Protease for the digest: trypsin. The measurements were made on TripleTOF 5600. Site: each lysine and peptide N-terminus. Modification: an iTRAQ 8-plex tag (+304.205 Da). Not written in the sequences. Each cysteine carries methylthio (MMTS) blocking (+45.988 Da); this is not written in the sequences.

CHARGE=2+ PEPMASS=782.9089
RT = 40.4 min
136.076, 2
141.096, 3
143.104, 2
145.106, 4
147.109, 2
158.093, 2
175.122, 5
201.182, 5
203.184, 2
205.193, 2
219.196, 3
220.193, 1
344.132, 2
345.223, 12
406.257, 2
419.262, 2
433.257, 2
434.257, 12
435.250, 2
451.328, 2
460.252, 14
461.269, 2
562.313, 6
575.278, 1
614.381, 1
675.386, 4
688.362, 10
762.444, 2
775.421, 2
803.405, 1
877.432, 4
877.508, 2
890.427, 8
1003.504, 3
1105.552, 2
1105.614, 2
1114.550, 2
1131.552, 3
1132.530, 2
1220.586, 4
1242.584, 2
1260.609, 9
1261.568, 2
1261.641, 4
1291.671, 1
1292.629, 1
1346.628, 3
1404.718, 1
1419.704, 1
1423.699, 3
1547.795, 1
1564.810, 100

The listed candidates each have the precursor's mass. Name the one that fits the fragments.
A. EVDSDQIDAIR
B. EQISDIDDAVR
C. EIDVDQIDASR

B: EQISDIDDAVR.

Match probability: 99%
Matched peaks:
mz,ion
158.09,y_1-NH3+
175.12,y_1+
345.22,y_3+
406.26,a_1+
434.26,b_1+
460.25,y_4+
562.31,b_2+
575.28,y_5+
675.39,b_3+
688.36,y_6+
762.44,b_4+
803.41,y_7+
890.43,y_8+
1003.50,y_9+
1105.55,b_7+
1114.55,y_10-NH3+
1131.55,y_10+
1220.59,b_8+
1564.81,prec+